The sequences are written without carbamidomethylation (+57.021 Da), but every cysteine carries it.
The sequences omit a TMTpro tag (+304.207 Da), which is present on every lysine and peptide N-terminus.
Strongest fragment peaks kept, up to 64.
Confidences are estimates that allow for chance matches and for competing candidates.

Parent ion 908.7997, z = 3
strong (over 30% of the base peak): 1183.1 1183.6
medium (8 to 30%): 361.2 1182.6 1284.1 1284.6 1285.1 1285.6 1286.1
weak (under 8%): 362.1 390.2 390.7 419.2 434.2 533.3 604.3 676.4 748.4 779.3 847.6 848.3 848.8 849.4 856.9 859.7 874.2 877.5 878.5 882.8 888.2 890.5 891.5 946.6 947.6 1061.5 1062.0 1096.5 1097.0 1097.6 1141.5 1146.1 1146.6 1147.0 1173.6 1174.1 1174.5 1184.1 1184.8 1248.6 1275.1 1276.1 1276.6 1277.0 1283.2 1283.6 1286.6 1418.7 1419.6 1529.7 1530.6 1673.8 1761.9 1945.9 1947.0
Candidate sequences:
- EVASGVVPSALASAESADRFDWR	probable
PTMs: only the fixed ones; Formula: C113[13C]7H187N31[15N]2O39; Calculated monoisotopic mass: 2723.3839 Da; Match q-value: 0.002; Source protein: HutD-family protein (KY5_8115c, A0A291QNM6); Protein's organism: Streptomyces formicae; Order not shown by the fragments: S4-V6, P8-D18, R19-D21, W22-R23
Assigned peaks: b10-18 at 1183.6; y2 at 361.2; b21(2+) at 1182.6; b7 at 946.6; y2 13C at 362.1; b6 at 847.6; b1 at 434.2; y5(2+) at 390.2; b2 at 533.3; b3 at 604.3; y6-17 at 877.5; b18 at 1945.9; y6-17 13C at 878.5

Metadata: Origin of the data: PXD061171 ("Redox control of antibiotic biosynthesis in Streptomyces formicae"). Species sampled: Streptomyces formicae. Sample conditions: material: whole-cell biomass; medium: SFM agar; time: 5 days growth. Enzyme: trypsin. These are CID spectra acquired on Orbitrap Eclipse. Expect fragment mass errors of up to 0.5 m/z.